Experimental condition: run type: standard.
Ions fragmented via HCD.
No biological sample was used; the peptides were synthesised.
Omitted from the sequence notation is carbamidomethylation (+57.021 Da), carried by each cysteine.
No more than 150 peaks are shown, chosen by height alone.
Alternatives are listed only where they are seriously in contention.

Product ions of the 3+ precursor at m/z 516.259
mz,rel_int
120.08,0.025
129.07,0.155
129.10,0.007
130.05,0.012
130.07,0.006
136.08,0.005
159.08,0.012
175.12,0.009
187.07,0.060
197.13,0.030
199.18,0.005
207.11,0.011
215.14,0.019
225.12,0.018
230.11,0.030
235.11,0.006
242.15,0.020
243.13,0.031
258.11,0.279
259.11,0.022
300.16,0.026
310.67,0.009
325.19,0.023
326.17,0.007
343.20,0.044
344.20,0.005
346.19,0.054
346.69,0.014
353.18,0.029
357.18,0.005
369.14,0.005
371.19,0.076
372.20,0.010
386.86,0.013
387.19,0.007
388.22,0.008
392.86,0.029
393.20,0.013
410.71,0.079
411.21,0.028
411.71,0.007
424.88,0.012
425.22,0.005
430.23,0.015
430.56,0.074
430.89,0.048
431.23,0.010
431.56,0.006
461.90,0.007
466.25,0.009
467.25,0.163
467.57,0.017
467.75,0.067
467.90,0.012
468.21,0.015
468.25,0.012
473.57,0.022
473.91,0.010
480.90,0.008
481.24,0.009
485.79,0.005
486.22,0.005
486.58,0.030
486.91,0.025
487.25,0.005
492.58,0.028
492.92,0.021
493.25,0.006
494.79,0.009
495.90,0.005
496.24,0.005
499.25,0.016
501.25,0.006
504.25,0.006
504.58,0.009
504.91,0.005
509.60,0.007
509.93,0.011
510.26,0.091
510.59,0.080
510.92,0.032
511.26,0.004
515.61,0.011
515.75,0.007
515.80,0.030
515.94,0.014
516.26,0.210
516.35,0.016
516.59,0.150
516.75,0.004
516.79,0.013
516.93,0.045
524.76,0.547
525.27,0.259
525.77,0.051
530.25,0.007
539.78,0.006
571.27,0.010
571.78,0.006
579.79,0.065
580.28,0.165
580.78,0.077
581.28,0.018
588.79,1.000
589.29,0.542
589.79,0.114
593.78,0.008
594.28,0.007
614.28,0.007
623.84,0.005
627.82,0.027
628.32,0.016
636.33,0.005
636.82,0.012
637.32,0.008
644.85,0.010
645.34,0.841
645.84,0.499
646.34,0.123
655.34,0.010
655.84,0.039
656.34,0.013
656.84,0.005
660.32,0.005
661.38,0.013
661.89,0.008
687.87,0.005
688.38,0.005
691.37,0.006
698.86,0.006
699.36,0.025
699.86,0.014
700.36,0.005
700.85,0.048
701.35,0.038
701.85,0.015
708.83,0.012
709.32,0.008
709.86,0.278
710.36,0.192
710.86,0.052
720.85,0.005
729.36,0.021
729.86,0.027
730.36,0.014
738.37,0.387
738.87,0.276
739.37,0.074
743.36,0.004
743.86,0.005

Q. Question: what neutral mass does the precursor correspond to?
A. Using (m/z − 1.00728) × 3, the mass is 1545.755 Da.

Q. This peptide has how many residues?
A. Length: 14 residues.

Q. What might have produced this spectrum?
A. AGELQDLEAMSRAR - secure, 99%

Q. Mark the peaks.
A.
ion	m/z
b2	129.07
b2 M+1	130.07
int(GE-CO)	159.08
y1	175.12
int(GE)	187.07
int(EL-CO)	215.14
int(EL-H2O)	225.12
a3	230.11
int(LQ)	242.15
int(EL)	243.13
b3	258.11
b3 M+1	259.11
int(GEL)	300.16
y5^2	310.67
a4	343.20
a4 M+1	344.20
y6^2	346.19
y6^2 M+1	346.69
b4-H2O	353.18
int(LQD)	357.18
b4	371.19
b4 M+1	372.20
y7^2	410.71
y7^2 M+1	411.21
y7^2 M+2	411.71
y11^3	430.56
y11^3 M+1	430.89
y11^3 M+2	431.23
y11^3 M+3	431.56
y8^2	467.25
y8^2 M+1	467.75
y8^2 M+2	468.25
y12^3	473.57
y12^3 M+1	473.91
b5-H2O	481.24
int(ELQD)	486.22
y13^3	492.58
y13^3 M+1	492.92
y13^3 M+2	493.25
b5	499.25
prec-H2O^3	510.26
prec-H2O^3 M+1	510.59
prec-H2O^3 M+2	510.92
prec-H2O^3 M+3	511.26
prec^3	516.26
prec^3 M+1	516.59
prec^3 M+2	516.93
y9^2	524.76
y9^2 M+1	525.27
y9^2 M+2	525.77
y10-H2O^2	579.79
y10-NH3^2	580.28
y10-NH3^2 M+1	580.78
y10-NH3^2 M+2	581.28
y10^2	588.79
y10^2 M+1	589.29
y10^2 M+2	589.79
b6	614.28
y11-H2O^2	636.33
y11-NH3^2	636.82
y11-NH3^2 M+1	637.32
y11^2	645.34
y11^2 M+1	645.84
y11^2 M+2	646.34
y6	691.37
y12-H2O^2	700.85
y12-H2O^2 M+1	701.35
y12-H2O^2 M+2	701.85
y12^2	709.86
y12^2 M+1	710.36
y12^2 M+2	710.86
y13-H2O^2	729.36
y13-NH3^2	729.86
y13-NH3^2 M+1	730.36
y13^2	738.37
y13^2 M+1	738.87
y13^2 M+2	739.37